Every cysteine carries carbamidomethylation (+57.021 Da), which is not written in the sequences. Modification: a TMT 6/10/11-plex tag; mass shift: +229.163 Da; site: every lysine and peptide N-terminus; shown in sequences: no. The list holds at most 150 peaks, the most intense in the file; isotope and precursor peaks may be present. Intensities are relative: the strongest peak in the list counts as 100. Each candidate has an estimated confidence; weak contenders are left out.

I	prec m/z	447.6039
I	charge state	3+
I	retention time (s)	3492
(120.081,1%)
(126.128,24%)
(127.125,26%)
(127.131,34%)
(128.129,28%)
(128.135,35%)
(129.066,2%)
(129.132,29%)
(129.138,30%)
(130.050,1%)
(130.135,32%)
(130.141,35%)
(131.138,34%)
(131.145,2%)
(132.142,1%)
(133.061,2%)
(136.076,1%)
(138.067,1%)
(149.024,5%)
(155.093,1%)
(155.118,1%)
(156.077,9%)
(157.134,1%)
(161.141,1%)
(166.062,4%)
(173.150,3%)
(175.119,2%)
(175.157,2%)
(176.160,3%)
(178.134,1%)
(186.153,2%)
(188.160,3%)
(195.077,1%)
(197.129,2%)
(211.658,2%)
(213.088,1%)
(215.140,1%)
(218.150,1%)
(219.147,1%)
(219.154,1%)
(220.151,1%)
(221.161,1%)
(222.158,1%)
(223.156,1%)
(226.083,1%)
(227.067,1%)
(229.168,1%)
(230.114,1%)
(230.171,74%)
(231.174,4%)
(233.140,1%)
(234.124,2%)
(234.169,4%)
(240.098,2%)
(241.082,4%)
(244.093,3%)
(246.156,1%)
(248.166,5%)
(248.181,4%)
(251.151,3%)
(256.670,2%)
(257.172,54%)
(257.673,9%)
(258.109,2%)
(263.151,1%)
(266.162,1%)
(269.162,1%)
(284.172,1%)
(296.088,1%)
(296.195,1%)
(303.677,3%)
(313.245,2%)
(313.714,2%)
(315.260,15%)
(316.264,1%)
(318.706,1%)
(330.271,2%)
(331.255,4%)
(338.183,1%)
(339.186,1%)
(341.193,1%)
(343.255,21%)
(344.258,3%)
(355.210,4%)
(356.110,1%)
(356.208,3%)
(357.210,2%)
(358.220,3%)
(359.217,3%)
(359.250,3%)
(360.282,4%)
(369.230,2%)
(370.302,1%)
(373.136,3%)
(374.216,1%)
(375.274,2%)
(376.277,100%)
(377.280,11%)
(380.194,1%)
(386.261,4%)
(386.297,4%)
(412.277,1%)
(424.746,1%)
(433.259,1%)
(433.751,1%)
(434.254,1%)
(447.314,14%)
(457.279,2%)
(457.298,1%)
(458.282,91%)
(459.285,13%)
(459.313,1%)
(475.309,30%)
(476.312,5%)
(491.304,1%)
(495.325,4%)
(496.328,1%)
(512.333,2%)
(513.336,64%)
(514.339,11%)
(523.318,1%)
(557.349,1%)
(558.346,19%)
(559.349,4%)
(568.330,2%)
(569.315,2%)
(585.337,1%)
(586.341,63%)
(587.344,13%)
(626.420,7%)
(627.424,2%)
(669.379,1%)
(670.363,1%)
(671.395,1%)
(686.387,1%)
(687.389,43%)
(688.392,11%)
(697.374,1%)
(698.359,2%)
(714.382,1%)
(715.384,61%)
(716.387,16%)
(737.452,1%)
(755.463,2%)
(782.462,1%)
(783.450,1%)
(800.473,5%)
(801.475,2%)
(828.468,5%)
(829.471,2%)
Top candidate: IDQEIHK, 99%
Modifications: only the fixed ones; Calculated monoisotopic mass: 1339.7865 Da; Backbone bonds with an ion: 6 of 6; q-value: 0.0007; Source protein: Contactin-associated protein-like 2 (Cntnap2, Q9CPW0); Position in protein: 1164-1170; Stretches of unproven order: none
Assigned peaks: 376.277 [y1 +K], 513.336 [y2 +H], 257.172 [y2^2], 626.420 [y3 +I], 313.714 [y3^2], 755.463 [y4 +E], 343.255 [b1 +I], 458.282 [b2 +D], 586.341 [b3 +Q], 715.384 [b4 +E], 828.468 [b5 +I], 359.250 [y1-NH3], 495.325 [y2-H2O], 737.452 [y4-H2O], 369.230 [y4-H2O^2], 433.259 [y5-H2O^2], 433.751 [y5-NH3^2], 568.330 [b3-H2O], 569.315 [b3-NH3], 697.374 [b4-H2O], 698.359 [b4-NH3], 315.260 [a1], 558.346 [a3], 687.389 [a4], 800.473 [a5], 223.156 [internal IH-CO], 230.114 [internal QE-CO], 240.098 [internal QE-H2O], 244.093 [internal DQ], 251.151 [internal IH], 258.109 [internal QE], 373.136 [internal DQE], 380.194 [internal EIH], 230.171 [whole tag], 126.128 [reporter ion], 127.125 [reporter ion], 127.131 [reporter ion], 128.129 [reporter ion], 128.135 [reporter ion], 129.132 [reporter ion], 129.138 [reporter ion], 130.135 [reporter ion], 130.141 [reporter ion], 131.138 [reporter ion], 131.145 [reporter ion], 132.142 [reporter ion iso1], 231.174 [whole tag iso1], 257.673 [y2^2 iso1], 316.264 [a1 iso1], 344.258 [b1 iso1], 377.280 [y1 iso1], 434.254 [y5-NH3^2 iso1], 459.285 [b2 iso1], 496.328 [y2-H2O iso1], 514.339 [y2 iso1], 559.349 [a3 iso1], 587.344 [b3 iso1], 627.424 [y3 iso1], 688.392 [a4 iso1], 716.387 [b4 iso1], 801.475 [a5 iso1], 829.471 [b5 iso1]

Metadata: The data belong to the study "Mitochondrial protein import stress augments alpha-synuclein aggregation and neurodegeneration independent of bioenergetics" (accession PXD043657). Sample species: Mus musculus. Mouse model of Parkinson disease expressing A53T alpha-synuclein was compared with the same model carrying a mild mitochondrial protein import clogger (Ant1 mutant). Detergent-insoluble fractions of spinal cord were analysed by TMT proteomics to find co-aggregating mitochondrial proteins. Proteins were digested with trypsin. Acquisition was done on Orbitrap Fusion Lumos.